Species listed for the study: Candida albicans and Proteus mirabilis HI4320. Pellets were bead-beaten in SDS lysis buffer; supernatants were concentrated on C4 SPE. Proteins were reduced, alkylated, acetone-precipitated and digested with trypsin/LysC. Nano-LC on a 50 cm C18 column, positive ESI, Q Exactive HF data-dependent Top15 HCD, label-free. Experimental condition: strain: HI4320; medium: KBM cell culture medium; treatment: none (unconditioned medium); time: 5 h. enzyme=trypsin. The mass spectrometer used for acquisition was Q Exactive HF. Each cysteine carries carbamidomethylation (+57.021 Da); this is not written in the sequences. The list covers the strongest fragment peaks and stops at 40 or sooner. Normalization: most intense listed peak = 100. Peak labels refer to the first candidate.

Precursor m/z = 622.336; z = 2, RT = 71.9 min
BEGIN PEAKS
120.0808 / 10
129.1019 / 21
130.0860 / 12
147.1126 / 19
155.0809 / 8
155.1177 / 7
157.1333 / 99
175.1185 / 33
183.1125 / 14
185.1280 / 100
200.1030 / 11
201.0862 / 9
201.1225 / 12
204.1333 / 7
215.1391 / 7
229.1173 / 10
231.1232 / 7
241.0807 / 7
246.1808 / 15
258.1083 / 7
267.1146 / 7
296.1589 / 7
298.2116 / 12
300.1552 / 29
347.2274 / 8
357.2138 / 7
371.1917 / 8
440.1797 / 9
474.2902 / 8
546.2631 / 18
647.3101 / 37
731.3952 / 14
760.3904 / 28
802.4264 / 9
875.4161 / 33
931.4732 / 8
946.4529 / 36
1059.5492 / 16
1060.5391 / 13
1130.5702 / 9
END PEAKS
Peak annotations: 175.12 -> y1; 546.26 -> y5; 647.31 -> y6; 760.39 -> y7; 875.42 -> y8; 946.45 -> y9; 1059.55 -> y10; 1130.57 -> y11; 185.13 -> b2; 298.21 -> b3; 157.13 -> a2; 200.10 -> internal AQ; 201.12 -> internal DL-CO; 215.14 -> internal LT; 229.12 -> internal DL; 300.16 -> internal LAD; 371.19 -> internal ALAD
Peptide call: IALADLTAQGDR, secure
Mods: none
Formula: C52H90N16O19
Theoretical neutral mass: 1242.6568 Da
Intensity explained: 68%
Source protein: Hydrogenase formation protein (hypE, B4F2X6)
Likely also present: ALEEAGAEVEVK, charge 2, m/z 622.82; its peaks: 147.11 -> y1; 246.18 -> y2; 474.29 -> y4; 731.40 -> y7; 802.43 -> y8; 931.47 -> y9